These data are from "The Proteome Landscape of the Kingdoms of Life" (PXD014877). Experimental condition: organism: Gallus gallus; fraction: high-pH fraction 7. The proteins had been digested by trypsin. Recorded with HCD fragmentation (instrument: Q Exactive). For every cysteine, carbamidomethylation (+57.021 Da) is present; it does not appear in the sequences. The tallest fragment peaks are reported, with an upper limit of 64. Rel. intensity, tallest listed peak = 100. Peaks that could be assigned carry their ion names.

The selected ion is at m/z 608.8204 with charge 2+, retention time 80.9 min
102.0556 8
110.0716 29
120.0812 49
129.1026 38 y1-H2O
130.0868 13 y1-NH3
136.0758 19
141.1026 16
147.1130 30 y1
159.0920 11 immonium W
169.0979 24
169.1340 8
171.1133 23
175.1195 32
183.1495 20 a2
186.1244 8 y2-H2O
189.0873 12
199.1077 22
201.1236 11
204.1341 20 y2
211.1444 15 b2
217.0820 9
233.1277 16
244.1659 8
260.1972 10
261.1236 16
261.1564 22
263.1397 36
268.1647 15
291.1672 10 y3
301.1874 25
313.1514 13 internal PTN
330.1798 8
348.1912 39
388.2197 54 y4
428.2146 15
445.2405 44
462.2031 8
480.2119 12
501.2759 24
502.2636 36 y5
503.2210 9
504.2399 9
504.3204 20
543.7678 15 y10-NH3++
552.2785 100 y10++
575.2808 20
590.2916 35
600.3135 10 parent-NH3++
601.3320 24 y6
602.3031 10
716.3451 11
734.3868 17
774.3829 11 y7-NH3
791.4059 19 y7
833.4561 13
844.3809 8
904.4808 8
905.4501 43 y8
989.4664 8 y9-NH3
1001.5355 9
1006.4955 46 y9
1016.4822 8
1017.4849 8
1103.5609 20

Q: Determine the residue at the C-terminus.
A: K = lysine.

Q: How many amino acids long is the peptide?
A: 11 residues long.

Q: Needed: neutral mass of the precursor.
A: Neutral mass: 1215.626 Da; formula: (m/z − 1.00728) × 2.

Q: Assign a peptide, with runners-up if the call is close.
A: IPTNW(kyn)VNPSGK (confidence 90%)

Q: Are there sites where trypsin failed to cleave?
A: Missed sites: 0.

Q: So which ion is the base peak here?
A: The m/z 552.2785 peak is y10++, meaning the last 10 residues (PTNWVNPSGK), charge 2+.

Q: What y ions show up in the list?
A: y1, y2, y3, y4, y5, y6, y7, y8, y9 and y10.